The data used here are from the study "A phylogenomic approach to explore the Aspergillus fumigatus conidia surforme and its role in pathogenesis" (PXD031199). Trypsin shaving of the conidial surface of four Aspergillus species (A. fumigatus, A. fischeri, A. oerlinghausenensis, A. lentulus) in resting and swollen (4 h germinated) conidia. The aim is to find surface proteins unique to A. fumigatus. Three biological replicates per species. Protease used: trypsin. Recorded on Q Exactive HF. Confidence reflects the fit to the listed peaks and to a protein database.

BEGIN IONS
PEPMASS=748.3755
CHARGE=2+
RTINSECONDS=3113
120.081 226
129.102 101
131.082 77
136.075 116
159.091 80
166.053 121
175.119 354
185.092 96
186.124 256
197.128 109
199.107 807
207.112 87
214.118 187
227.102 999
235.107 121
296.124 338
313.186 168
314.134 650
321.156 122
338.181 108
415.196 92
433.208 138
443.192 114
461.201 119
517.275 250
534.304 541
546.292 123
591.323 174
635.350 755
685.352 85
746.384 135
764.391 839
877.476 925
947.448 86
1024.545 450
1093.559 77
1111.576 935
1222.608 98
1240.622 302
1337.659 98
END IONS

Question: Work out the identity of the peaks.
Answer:
175.119  y1
338.181  y2
534.304  y4
635.350  y5
764.391  y6
877.476  y7
1024.545  y8
1111.576  y9
1240.622  y10
1337.659  y11
321.156  y2-NH3
517.275  y4-NH3
746.384  y6-H2O
1093.559  y9-H2O
1222.608  y10-H2O
131.082  a2
185.092  int(SP)
197.128  int(PV)
199.107  int(TP)
207.112  int(SF-CO)
227.102  int(PE)
235.107  int(SF)
296.124  int(SPE-H2O)
314.134  int(SPE)
461.201  int(PESF)
120.081  imm(F)
136.075  imm(Y)

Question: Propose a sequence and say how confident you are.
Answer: ASPESFLETPVYR (prob. 99%)

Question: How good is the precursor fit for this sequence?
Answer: The expected m/z is 748.3750, making the error +0.7 ppm.